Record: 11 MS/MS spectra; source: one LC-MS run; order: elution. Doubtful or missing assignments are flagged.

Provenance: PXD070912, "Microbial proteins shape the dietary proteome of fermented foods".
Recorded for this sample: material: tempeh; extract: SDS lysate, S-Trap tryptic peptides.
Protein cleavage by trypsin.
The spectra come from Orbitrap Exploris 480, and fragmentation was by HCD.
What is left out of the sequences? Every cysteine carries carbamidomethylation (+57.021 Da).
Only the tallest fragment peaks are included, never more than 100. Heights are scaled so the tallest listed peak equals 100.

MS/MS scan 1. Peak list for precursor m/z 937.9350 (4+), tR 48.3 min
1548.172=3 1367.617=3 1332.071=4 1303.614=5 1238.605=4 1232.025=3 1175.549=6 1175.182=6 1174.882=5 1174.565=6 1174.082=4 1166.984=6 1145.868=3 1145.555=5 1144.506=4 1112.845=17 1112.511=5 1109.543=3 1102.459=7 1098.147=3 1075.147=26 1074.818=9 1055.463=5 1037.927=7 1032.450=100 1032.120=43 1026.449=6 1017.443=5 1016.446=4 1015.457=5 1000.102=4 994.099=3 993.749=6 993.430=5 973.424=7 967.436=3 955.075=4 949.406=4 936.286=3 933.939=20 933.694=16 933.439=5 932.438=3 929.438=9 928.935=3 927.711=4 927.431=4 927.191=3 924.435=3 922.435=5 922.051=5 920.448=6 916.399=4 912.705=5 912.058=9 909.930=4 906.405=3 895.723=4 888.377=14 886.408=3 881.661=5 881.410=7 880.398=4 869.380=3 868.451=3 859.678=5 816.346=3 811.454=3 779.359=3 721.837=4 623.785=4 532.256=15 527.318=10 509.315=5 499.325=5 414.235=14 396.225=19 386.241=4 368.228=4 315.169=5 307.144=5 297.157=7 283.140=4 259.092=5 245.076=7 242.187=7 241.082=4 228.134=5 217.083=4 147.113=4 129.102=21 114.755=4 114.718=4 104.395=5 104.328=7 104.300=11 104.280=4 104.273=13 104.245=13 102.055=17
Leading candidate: GGLSVIKPPTDEQQQRPQEEEEEEED[Dehydrated]EKPQCK
How sure: 0.20
Could also be: GGLSVIKPPTDEQQQRPQEEEEEEEDE[Dehydrated]KPQCK, probability 0.15; other, probability 0.65
These differ only in where the modification sits.
Peak identities (best match): 102.055 [immonium E], 129.102 [y1-H2O], 147.113 [y1], 228.134 [b3], 297.157 [b4-H2O], 307.144 [y2], 315.169 [b4], 368.228 [b8-NH3++], 386.241 [a5], 396.225 [b5-H2O], 414.235 [b5], 499.325 [a6], 509.315 [b6-H2O], 527.318 [b6], 532.256 [y4], 869.380 [y7-NH3], 886.408 [y7], 933.439 [parent-H2O++++], 933.694 [parent-NH3++++], 933.939 [parent-NH3++++ 13C], 1015.457 [y8], 1032.120 [y25+++], 1032.450 [y25+++ 13C], 1074.818 [y26+++], 1075.147 [y26+++ 13C], 1109.543 [b20++], 1112.511 [y27+++], 1112.845 [y27+++ 13C], 1144.506 [y9], 1174.082 [b21++], 1238.605 [b22++], 1367.617 [b24++]

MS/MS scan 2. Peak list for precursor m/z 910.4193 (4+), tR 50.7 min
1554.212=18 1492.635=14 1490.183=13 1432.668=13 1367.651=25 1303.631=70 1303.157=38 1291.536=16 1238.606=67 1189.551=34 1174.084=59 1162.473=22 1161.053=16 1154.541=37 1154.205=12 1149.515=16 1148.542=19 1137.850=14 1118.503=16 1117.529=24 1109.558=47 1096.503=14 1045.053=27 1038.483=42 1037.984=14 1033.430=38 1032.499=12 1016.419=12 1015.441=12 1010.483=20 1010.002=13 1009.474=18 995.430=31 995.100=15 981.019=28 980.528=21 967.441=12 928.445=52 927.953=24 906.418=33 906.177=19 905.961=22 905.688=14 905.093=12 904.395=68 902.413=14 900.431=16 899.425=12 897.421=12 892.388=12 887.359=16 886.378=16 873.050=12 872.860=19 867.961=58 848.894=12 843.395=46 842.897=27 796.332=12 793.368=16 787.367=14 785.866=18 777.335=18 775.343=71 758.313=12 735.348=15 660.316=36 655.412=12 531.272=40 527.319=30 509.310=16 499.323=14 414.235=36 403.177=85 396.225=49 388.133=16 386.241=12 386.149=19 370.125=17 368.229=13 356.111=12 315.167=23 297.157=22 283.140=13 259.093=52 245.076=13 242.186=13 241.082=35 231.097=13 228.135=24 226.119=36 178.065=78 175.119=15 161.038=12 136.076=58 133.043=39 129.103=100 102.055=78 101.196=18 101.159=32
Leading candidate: GGLSVIKPPTDEQQQRPQEEEEEEEDEKPQC
How sure: 0.90
Stretches of unproven order: G1-L3, P8-R16, P17-Q18, E25-E27, K28-Q30
Peak identities: 102.055 [immonium E], 133.043 [immonium C(cam)], 161.038 [y1-H2O], 228.135 [b3], 297.157 [b4-H2O], 315.167 [b4], 368.229 [b8-NH3++], 386.149 [y3-H2O], 386.241 [a5], 396.225 [b5-H2O], 414.235 [b5], 499.323 [a6], 509.310 [b6-H2O], 527.319 [b6], 655.412 [b7], 758.313 [y6-H2O], 867.961 [b16++], 887.359 [y7-H2O], 980.528 [b18++], 995.430 [y24+++], 1016.419 [y8-H2O], 1045.053 [b19++], 1109.558 [b20++], 1137.850 [y28+++], 1154.205 [b30+++], 1154.541 [b30+++ 13C], 1174.084 [b21++], 1238.606 [b22++], 1367.651 [b24++], 1492.635 [y24++], 1554.212 [b27++]

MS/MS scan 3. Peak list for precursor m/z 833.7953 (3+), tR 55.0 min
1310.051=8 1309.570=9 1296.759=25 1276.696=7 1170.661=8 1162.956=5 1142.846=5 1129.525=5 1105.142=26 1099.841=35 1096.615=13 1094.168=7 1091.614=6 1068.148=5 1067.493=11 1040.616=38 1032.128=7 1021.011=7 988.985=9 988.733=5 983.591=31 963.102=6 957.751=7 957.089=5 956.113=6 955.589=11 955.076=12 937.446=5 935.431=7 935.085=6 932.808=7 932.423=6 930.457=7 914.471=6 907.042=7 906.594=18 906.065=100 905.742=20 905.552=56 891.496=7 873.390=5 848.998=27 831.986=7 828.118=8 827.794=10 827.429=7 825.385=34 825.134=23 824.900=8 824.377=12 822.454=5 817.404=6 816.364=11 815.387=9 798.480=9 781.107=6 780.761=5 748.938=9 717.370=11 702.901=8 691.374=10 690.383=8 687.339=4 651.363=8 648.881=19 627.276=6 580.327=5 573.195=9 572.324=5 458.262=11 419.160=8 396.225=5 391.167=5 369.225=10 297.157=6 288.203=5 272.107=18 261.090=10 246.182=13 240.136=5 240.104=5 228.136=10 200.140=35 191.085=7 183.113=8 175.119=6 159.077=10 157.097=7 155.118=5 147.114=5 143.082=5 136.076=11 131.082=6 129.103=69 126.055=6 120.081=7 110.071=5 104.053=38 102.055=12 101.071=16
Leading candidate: ASMENGVLTVTVPKEEVKKPDVK isolated at M+1
How sure: 0.99
Stretches of unproven order: A1-S2, T11-V12, P13-K19, P20-D21
Peak identities: 102.055 [immonium E], 104.053 [immonium M], 129.103 [y1-H2O], 131.082 [a2], 147.114 [y1], 159.077 [b2], 246.182 [y2], 272.107 [b3-H2O], 391.167 [a4], 419.160 [b4], 458.262 [y4], 573.195 [b6-NH3], 648.881 [y11++], 748.938 [y13++], 798.480 [y14++], 827.794 [parent-NH3+++], 848.998 [y15++], 905.552 [y16++], 955.076 [y17++], 983.591 [y18++], 1040.616 [y19++], 1096.615 [y20-NH3++], 1105.142 [y20++], 1170.661 [y21++], 1296.759 [y11]

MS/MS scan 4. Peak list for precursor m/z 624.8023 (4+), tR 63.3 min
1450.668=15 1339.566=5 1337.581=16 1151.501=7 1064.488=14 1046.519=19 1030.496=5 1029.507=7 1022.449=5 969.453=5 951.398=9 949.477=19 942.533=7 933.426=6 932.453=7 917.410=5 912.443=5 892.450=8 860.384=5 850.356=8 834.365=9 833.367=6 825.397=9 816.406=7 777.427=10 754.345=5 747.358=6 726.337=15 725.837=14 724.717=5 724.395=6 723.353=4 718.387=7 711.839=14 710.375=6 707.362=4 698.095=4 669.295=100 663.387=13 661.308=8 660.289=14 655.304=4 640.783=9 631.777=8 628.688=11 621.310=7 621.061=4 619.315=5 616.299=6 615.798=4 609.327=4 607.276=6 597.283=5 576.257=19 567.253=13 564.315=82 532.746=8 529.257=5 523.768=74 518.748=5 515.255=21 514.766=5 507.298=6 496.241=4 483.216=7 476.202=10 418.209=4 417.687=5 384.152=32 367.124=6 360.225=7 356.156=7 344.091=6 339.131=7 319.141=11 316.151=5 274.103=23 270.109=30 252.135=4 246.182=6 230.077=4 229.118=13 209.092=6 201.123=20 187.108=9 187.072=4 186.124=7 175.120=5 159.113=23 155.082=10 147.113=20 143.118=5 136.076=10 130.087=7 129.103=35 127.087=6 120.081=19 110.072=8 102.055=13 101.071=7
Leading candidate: SVEMHHEALTEALPGDNVGFNVK isolated at M+2
How sure: 0.90
Stretches of unproven order: S1-V2, M4-E7, A8-L13
Peak identities: 102.055 [immonium E], 110.072 [immonium H], 120.081 [immonium F], 129.103 [y1-H2O], 130.087 [y1-NH3], 147.113 [y1], 159.113 [a2], 187.108 [b2], 246.182 [y2], 270.109 [internal PGD], 316.151 [b3], 319.141 [internal GFN], 360.225 [y3], 384.152 [internal PGDN], 418.209 [internal NVGF], 507.298 [y4], 514.766 [y10-H2O++], 515.255 [y10-NH3++], 523.768 [y10++], 564.315 [y5], 663.387 [y6], 777.427 [y7], 850.356 [b7], 892.450 [y8], 932.453 [y9-NH3], 949.477 [y9], 1029.507 [y10-NH3], 1046.519 [y10]

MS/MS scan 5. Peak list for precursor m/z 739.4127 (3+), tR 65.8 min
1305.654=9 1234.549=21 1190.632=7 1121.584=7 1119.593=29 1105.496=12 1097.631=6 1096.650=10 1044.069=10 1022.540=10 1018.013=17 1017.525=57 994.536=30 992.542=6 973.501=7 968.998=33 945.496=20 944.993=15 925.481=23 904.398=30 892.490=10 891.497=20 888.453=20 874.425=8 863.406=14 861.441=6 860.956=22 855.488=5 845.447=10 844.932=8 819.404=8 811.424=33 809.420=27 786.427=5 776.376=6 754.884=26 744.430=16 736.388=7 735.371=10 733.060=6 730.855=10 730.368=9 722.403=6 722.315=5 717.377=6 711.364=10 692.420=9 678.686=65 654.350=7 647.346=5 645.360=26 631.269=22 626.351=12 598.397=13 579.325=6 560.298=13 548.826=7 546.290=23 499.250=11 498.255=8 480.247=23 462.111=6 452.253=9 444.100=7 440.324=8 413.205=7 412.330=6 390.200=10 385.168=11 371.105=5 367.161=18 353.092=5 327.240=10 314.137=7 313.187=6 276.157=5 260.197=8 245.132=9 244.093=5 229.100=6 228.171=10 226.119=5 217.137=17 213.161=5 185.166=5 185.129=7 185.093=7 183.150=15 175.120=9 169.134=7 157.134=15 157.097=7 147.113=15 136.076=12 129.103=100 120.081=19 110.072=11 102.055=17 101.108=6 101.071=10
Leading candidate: KVVISAPSKDAPMFVVGVNEK isolated at M+1
How sure: 0.99
Stretches of unproven order: P7-S8, G17-V18
Peak identities: 101.108 [a1], 102.055 [immonium E], 120.081 [immonium F], 129.103 [y1-H2O], 147.113 [y1], 228.171 [b2], 276.157 [y2], 313.187 [internal PSK], 327.240 [b3], 390.200 [y3], 412.330 [a4], 440.324 [b4], 499.250 [internal PSKDA], 546.290 [y5], 548.826 [b11++], 560.298 [y10++], 598.397 [b6], 645.360 [y6], 654.350 [b13-NH3++], 717.377 [y13++], 744.430 [y7], 809.420 [y15++], 844.932 [y16++], 888.453 [y17++], 891.497 [y8], 944.993 [y18++], 945.496 [y18++ 13C], 994.536 [y19++], 1022.540 [y9], 1044.069 [y20++], 1096.650 [b11], 1119.593 [y10], 1190.632 [y11], 1305.654 [y12]

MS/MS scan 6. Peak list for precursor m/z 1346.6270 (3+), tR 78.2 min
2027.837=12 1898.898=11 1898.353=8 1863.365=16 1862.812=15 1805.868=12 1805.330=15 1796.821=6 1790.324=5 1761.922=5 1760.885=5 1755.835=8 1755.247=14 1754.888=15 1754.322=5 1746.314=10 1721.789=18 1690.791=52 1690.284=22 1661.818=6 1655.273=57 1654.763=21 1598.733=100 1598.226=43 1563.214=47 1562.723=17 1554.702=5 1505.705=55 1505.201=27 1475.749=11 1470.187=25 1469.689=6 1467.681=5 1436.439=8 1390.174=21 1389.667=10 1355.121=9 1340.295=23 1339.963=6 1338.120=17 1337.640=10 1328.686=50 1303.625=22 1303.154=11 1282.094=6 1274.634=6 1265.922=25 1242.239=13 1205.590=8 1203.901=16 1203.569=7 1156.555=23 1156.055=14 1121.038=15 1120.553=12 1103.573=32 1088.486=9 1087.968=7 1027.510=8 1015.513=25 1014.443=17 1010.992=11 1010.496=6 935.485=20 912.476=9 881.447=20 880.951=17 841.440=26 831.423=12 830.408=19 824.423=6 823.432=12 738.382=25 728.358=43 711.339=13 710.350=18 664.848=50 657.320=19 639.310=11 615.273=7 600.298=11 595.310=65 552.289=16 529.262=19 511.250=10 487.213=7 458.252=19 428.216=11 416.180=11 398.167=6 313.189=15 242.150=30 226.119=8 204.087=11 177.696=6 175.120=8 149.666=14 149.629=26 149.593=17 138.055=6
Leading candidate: GAIADTQAIADACSSGHVAGYSGDVWFPQPAPKDHPWR isolated at M+2
How sure: 0.90
Stretches of unproven order: G1-I3, S14-H17, G20-Y21, S22-D24, P28-Q29, P30-A31, P32-K33, P36-W37
Peak identities: 175.120 [y1], 226.119 [internal PQ], 242.150 [b3], 313.189 [b4], 416.180 [internal ADTQ], 428.216 [b5], 458.252 [y3], 511.250 [b6-H2O], 529.262 [b6], 552.289 [y9++], 595.310 [y4], 639.310 [b7-H2O], 657.320 [b7], 664.848 [y11++], 710.350 [y5], 711.339 [b8-NH3], 728.358 [b8], 738.382 [y12++], 823.432 [b9-H2O], 824.423 [b9-NH3], 831.423 [y13++], 841.440 [b9], 880.951 [y14++], 881.447 [y14++ 13C], 912.476 [b10], 935.485 [y7], 1010.496 [y17++], 1010.992 [y17++ 13C], 1027.510 [b11], 1103.573 [y9], 1120.553 [y19++], 1156.055 [y20++], 1156.555 [y20++ 13C], 1205.590 [y21++], 1328.686 [y11], 1337.640 [y24-NH3++], 1339.963 [parent-H2O+++], 1340.295 [parent-NH3+++], 1389.667 [y25++], 1390.174 [y25++ 13C], 1469.689 [y26++], 1470.187 [y26++ 13C], 1475.749 [y12], 1505.201 [y27++], 1505.705 [y27++ 13C], 1562.723 [y28++], 1563.214 [y28++ 13C], 1598.226 [y29++], 1598.733 [y29++ 13C], 1654.763 [y30++], 1655.273 [b33-NH3++], 1661.818 [y13], 1690.284 [y31++], 1690.791 [y31++ 13C], 1754.322 [y32++], 1760.885 [y14], 1796.821 [b19]

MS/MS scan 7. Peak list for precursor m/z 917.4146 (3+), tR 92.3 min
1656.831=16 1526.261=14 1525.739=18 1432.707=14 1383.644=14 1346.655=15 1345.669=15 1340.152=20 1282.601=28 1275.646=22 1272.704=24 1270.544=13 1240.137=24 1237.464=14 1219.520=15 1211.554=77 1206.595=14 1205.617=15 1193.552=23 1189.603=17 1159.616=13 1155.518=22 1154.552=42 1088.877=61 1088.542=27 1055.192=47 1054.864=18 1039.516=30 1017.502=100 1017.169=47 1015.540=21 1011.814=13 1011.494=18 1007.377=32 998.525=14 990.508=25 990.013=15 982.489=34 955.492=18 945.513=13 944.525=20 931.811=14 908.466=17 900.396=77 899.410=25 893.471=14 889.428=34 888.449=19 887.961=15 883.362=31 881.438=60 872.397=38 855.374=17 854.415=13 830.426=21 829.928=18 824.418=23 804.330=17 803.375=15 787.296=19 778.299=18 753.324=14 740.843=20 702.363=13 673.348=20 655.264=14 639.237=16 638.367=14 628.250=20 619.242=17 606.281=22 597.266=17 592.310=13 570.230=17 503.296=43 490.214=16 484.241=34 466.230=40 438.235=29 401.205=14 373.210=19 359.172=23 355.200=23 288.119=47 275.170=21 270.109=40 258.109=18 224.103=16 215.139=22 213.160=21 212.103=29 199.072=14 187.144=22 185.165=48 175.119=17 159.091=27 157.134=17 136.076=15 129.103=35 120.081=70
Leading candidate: VIPNFMCQGGDFTAGN[Deamidated]GTGGESIYGAK isolated at M+1
How sure: 0.90
Stretches of unproven order: V1-I2, P3-M6, C7-D11, G20-I23, G25-K27
Peak identities: 120.081 [immonium F], 129.103 [y1-H2O], 136.076 [immonium Y], 185.165 [a2], 213.160 [b2], 275.170 [y3], 359.172 [internal PNF], 438.235 [y4], 490.214 [internal PNFM], 606.281 [y13++], 702.363 [b6], 778.299 [internal PNFMCQ], 824.418 [y8], 881.438 [y9], 982.489 [y10], 1039.516 [y11], 1154.552 [y12], 1193.552 [y13-H2O], 1211.554 [y13], 1219.520 [b11], 1282.601 [y14], 1383.644 [y15]

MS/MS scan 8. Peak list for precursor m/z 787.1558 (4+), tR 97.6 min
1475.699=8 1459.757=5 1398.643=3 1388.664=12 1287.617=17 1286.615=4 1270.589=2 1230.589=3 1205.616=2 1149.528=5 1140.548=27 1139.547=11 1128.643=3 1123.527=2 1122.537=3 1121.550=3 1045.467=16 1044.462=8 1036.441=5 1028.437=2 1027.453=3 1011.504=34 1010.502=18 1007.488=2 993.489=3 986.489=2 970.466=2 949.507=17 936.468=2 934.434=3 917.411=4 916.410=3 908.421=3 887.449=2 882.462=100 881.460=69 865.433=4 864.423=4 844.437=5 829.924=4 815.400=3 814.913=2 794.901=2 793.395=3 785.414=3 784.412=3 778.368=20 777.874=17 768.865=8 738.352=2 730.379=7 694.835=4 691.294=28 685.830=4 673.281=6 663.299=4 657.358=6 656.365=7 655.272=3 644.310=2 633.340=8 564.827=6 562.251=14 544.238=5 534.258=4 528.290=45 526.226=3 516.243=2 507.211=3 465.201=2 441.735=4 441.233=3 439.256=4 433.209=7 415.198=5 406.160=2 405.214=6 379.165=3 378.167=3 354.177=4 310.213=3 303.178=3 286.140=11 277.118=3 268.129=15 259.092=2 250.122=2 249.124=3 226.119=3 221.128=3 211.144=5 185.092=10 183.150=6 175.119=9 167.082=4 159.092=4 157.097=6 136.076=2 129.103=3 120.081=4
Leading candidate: YAVICQEN[Deamidated]GLVPIVEPEILVDGSHDIHK
How sure: 0.80
Could also be: YAVICQ[Deamidated]ENGLVPIVEPEILVDGSHDIHK, probability 0.05
These differ only in where the modification sits.
Peak identities (best match): 129.103 [y1-H2O], 136.076 [immonium Y], 633.340 [y17+++], 730.379 [y13++], 793.395 [y7], 794.901 [y14++], 844.437 [y15++], 908.421 [y8], 949.507 [y17++], 1007.488 [y9], 1036.441 [b9], 1149.528 [b10], 1230.589 [b11-H2O], 1459.757 [y13]

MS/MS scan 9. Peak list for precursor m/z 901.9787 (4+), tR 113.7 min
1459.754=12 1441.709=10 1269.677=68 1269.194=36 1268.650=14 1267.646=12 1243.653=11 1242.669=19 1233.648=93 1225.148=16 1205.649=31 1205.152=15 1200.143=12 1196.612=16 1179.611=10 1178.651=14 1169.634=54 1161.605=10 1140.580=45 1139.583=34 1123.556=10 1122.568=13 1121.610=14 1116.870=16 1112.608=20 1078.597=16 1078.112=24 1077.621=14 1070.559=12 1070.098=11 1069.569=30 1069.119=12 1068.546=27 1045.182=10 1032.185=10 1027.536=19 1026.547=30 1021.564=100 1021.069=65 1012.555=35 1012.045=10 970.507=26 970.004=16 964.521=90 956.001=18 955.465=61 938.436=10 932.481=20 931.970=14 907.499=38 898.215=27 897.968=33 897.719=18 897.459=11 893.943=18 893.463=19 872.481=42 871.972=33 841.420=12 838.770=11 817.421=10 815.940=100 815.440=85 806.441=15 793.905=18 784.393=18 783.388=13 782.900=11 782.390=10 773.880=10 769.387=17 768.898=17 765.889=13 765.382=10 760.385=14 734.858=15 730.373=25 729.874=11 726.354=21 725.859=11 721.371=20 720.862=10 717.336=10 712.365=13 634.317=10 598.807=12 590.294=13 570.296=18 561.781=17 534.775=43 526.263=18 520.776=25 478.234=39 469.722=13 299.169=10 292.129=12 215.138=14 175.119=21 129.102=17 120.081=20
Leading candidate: TNDRPSIGNLAGAN[Ammonia-loss]SLLNALPEEVIQQTFNLRR
How sure: 0.30
Could also be: other, probability 0.70
Peak identities: 120.081 [immonium F], 175.119 [y1], 469.722 [b9-NH3++], 478.234 [b9++], 526.263 [b10-NH3++], 534.775 [b10++], 561.781 [b11-NH3++], 570.296 [b11++], 590.294 [b12-NH3++], 598.807 [b12++], 634.317 [b13++], 717.336 [b15-H2O++], 726.354 [b15++], 773.880 [b16-H2O++], 782.900 [b16++], 784.393 [b7], 806.441 [y13-H2O++], 815.440 [y13++], 815.940 [y13++ 13C], 841.420 [b8], 871.972 [y14++], 872.481 [y14++ 13C], 897.459 [parent-H2O++++], 897.719 [parent-NH3++++], 897.968 [parent-NH3++++ 13C], 898.215 [parent-NH3++++ 13C2], 907.499 [y15++], 931.970 [b19++], 938.436 [b9-NH3], 955.465 [b9], 956.001 [y16-NH3++], 964.521 [y16++], 1012.045 [y17-H2O++], 1012.555 [y17-NH3++], 1021.069 [y17++], 1021.564 [y17++ 13C], 1068.546 [b10], 1077.621 [y18++], 1112.608 [y19-NH3++], 1122.568 [b11-NH3], 1139.583 [b11], 1140.580 [b11 13C], 1169.634 [y20++], 1196.612 [b12], 1205.152 [y21++], 1205.649 [y21++ 13C], 1225.148 [y22-NH3++], 1233.648 [y22++], 1267.646 [b13], 1268.650 [b13 13C], 1269.194 [y23++]

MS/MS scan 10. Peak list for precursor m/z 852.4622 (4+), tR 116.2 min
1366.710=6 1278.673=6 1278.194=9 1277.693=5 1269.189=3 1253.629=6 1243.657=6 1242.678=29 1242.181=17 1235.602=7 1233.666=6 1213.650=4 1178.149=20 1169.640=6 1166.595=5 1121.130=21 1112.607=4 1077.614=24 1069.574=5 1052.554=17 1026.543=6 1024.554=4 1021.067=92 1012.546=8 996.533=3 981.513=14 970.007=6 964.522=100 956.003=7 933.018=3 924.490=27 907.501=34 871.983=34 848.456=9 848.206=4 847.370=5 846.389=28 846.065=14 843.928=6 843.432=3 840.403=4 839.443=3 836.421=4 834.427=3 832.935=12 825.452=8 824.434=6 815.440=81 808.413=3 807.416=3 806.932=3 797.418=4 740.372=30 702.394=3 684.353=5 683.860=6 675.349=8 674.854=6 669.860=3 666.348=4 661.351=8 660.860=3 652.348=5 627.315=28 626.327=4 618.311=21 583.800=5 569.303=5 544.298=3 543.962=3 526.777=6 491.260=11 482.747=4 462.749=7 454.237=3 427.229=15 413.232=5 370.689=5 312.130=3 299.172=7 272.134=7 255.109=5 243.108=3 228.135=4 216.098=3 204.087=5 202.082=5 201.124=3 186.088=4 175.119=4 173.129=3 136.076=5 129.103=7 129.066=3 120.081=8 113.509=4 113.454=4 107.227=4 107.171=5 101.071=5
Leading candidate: DRPSIGNLAGANSLLNALPEEVIQQTFNLRR
How sure: 0.99
Stretches of unproven order: D1-R2, P3-I5, P19-E20, E21-R30
Peak identities: 101.071 [immonium Q], 120.081 [immonium F], 129.066 [internal AG], 173.129 [internal SI-CO], 175.119 [y1], 186.088 [internal AN], 201.124 [internal SI], 202.082 [internal NS], 228.135 [internal NL], 243.108 [internal GAN], 255.109 [b2-NH3], 272.134 [b2], 299.172 [internal NLA], 370.689 [b7++], 427.229 [b8++], 454.237 [b9-NH3++], 462.749 [b9++], 482.747 [b10-NH3++], 491.260 [b10++], 526.777 [b11++], 543.962 [y13+++], 544.298 [y13+++ 13C], 569.303 [b5], 583.800 [b12++], 618.311 [b13-H2O++], 626.327 [b6], 627.315 [b13++], 674.854 [b14-H2O++], 675.349 [b14-NH3++], 683.860 [b14++], 702.394 [y11++], 740.372 [b7], 797.418 [b16++], 806.932 [y13-NH3++], 815.440 [y13++], 824.434 [b17-NH3++], 832.935 [b17++], 836.421 [b8-NH3], 848.206 [parent-NH3++++], 848.456 [parent-NH3++++ 13C], 871.983 [y14++], 907.501 [y15++], 924.490 [b9], 956.003 [y16-NH3++], 964.522 [y16++], 981.513 [b10], 1012.546 [y17-NH3++], 1021.067 [y17++], 1024.554 [a11], 1052.554 [b11], 1077.614 [y18++], 1112.607 [y19-NH3++], 1121.130 [y19++], 1166.595 [b12], 1169.640 [y20-NH3++], 1178.149 [y20++], 1213.650 [y21++], 1233.666 [y22-NH3++], 1235.602 [b13-H2O], 1242.181 [y22++], 1242.678 [y22++ 13C], 1253.629 [b13], 1269.189 [y23-NH3++], 1277.693 [y23++], 1278.194 [y23++ 13C], 1366.710 [b14]

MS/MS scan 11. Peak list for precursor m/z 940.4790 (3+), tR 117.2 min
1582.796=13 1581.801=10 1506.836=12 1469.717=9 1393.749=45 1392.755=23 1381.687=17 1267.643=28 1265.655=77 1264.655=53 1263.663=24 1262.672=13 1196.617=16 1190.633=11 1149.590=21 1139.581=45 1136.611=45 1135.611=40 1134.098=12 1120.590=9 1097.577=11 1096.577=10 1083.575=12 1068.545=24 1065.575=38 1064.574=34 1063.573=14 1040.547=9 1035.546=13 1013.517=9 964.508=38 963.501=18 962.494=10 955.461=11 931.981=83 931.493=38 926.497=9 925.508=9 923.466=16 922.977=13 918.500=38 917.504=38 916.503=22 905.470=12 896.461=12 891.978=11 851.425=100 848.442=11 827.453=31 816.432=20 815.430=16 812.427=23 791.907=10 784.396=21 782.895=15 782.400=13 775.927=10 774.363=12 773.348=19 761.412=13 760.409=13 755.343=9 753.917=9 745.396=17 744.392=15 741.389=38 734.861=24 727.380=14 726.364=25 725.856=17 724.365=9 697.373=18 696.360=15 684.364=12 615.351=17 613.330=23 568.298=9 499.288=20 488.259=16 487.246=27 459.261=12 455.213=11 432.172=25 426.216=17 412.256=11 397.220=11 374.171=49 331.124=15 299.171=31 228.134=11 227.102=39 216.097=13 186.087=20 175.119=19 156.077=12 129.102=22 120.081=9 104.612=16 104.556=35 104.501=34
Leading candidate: TNDTPMIGTLAGANSLLNALPEEVIQH
How sure: 0.90
Stretches of unproven order: T1-N2, P5-I7, G8-L16, P21-V24, I25-Q26
Peak identities: 156.077 [y1], 216.097 [b2], 331.124 [b3], 397.220 [y3], 426.216 [y7++], 432.172 [b4], 755.343 [b7-H2O], 773.348 [b7], 815.430 [y15-H2O++], 851.425 [y7], 964.508 [y8], 1035.546 [y9], 1149.590 [y10], 1262.672 [y11]